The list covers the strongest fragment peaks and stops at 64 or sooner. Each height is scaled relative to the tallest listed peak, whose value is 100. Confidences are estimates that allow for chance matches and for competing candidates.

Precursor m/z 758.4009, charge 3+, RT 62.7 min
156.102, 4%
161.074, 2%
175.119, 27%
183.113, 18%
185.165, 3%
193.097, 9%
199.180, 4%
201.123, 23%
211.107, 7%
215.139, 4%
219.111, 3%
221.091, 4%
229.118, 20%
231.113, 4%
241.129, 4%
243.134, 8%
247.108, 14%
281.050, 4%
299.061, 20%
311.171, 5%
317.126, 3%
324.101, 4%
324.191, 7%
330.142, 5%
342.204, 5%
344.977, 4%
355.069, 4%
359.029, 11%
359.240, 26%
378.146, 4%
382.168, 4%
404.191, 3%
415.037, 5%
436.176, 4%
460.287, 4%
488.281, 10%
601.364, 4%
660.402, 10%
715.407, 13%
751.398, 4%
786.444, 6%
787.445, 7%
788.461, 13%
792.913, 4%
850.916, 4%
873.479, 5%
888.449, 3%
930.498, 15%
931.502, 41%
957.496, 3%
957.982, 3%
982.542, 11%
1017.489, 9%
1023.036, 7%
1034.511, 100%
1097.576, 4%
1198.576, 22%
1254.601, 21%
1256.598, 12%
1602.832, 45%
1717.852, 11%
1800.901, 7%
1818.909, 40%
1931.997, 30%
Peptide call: EVLLTDTTFRDGHQSLLATR
Match probability: 99%
Could also be: none
Modifications: none | Elemental formula: C98H161N29O33 | Calculated mass: 2272.1812 Da | Mass error: -0.1 ppm | Cleavages seen: 13 of 19 | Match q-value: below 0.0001 | Observed mass: 2272.181 Da
Ions assigned:
156.102, 4% [unassigned]
161.074, 2% [unassigned]
175.119, 27% [y1]
183.113, 18% [unassigned]
185.165, 3% [unassigned]
193.097, 9% [unassigned]
199.180, 4% [unassigned]
201.123, 23% [a2]
211.107, 7% [b2-H2O]
215.139, 4% [unassigned]
219.111, 3% [unassigned]
221.091, 4% [unassigned]
229.118, 20% [b2]
231.113, 4% [unassigned]
241.129, 4% [unassigned]
243.134, 8% [unassigned]
247.108, 14% [unassigned]
281.050, 4% [unassigned]
299.061, 20% [unassigned]
311.171, 5% [unassigned]
317.126, 3% [unassigned]
324.101, 4% [unassigned]
324.191, 7% [b3-H2O]
330.142, 5% [unassigned]
342.204, 5% [b3]
344.977, 4% [unassigned]
355.069, 4% [unassigned]
359.029, 11% [unassigned]
359.240, 26% [unassigned]
378.146, 4% [unassigned]
382.168, 4% [unassigned]
404.191, 3% [unassigned]
415.037, 5% [unassigned]
436.176, 4% [unassigned]
460.287, 4% [y4]
488.281, 10% [unassigned]
601.364, 4% [unassigned]
660.402, 10% [y6]
715.407, 13% [unassigned]
751.398, 4% [y13^2+]
786.444, 6% [unassigned]
787.445, 7% [unassigned]
788.461, 13% [y7]
792.913, 4% [y14-H2O^2+]
850.916, 4% [b15^2+]
873.479, 5% [unassigned]
888.449, 3% [unassigned]
930.498, 15% [unassigned]
931.502, 41% [unassigned]
957.496, 3% [y17-H2O^2+]
957.982, 3% [y17-NH3^2+]
982.542, 11% [y9]
1017.489, 9% [unassigned]
1023.036, 7% [y18^2+]
1034.511, 100% [unassigned]
1097.576, 4% [y10]
1198.576, 22% [unassigned]
1254.601, 21% [unassigned]
1256.598, 12% [unassigned]
1602.832, 45% [y14]
1717.852, 11% [y15]
1800.901, 7% [y16-H2O]
1818.909, 40% [y16]
1931.997, 30% [y17]
Another precursor seems to contribute: AGMGYCGSANLEALR (2+, m/z 756.85): b4 317.13, y3 359.24, y4 488.28, y5 601.36, y6 715.41, y7 786.44, y8 873.48, y9 930.50

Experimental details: The origin of the sample is Priestia megaterium NBRC 15308 = ATCC 14581. Sample details: strain: NBRC 15308 (ATCC 14581). The peptides result from digestion with trypsin. Spectra were acquired on Q Exactive.